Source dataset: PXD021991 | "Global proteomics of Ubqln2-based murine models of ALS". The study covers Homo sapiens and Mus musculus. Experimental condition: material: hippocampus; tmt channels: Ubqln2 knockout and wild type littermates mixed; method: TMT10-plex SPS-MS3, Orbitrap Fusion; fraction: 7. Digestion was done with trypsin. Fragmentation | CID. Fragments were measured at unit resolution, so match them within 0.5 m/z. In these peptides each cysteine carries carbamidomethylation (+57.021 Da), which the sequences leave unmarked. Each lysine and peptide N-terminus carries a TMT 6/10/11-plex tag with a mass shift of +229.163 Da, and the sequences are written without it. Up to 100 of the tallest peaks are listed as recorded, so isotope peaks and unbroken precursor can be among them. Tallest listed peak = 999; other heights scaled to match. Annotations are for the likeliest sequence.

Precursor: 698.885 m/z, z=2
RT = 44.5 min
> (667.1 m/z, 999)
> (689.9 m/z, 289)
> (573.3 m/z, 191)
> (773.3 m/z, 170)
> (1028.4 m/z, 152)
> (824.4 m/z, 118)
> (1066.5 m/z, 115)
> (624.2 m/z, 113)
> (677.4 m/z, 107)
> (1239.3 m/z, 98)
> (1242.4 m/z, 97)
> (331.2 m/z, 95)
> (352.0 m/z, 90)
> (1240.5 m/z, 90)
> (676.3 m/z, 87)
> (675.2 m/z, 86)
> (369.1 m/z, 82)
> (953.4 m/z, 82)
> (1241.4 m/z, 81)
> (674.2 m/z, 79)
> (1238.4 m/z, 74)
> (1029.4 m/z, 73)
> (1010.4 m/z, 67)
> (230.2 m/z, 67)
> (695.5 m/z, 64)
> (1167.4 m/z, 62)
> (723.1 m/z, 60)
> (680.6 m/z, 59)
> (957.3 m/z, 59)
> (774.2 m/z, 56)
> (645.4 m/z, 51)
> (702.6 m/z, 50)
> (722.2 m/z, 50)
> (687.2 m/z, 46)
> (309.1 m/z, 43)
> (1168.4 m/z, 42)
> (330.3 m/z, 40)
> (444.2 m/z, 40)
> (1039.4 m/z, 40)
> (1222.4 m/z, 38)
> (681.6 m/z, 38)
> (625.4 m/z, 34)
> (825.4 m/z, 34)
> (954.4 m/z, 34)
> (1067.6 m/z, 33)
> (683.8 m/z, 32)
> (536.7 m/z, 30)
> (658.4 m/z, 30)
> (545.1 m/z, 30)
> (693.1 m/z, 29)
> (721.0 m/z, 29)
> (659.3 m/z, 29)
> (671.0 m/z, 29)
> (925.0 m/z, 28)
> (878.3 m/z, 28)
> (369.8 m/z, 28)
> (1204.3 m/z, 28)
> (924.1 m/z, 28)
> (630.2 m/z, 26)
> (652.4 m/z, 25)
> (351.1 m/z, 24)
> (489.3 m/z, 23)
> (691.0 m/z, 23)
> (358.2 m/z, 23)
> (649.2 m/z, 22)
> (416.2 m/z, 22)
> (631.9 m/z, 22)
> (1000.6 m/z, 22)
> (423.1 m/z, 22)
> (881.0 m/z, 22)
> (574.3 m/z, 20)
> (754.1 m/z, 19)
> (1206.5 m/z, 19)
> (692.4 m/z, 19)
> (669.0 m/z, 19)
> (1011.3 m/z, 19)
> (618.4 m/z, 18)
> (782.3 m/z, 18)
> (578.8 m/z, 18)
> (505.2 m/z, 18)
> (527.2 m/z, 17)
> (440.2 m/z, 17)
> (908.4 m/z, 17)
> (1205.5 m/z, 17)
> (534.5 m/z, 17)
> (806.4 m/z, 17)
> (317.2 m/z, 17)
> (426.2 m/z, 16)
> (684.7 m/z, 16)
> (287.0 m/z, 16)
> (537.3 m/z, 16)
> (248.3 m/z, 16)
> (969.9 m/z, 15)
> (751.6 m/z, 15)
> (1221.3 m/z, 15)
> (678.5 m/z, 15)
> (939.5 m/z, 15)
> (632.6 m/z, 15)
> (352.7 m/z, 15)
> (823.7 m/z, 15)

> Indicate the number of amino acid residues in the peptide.
The peptide has 11 residues.

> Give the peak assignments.
369.1 y3; 624.2 y6; 824.4 y8; 953.4 y9; 1066.5 y10; 331.2 b1; 444.2 b2; 573.3 b3; 773.3 b5; 957.3 b7; 1028.4 b8; 351.1 y3-18; 352.0 y3-17; 423.1 y4-17; 677.4 y7-18; 1010.4 b8-18; 416.2 a2; 545.1 a3; 689.9 p-18(2+); 574.3 b3 M+1; 678.5 y7-18 M+1; 774.2 b5 M+1; 825.4 y8 M+1; 954.4 y9 M+1; 1011.3 b8-18 M+1; 1029.4 b8 M+1; 1067.6 y10 M+1

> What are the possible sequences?
TLEEAPSAPPR
Confidence: secure, 99%

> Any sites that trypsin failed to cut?
None.

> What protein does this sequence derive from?
Roundabout homolog 1 (Robo1, O89026, Mus musculus), residues 731 to 741.

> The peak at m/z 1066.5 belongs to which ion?
Ion: y10. m/z: 1066.5. Corresponds to the last 10 residues (LEEAPSAPPR), charge 1+.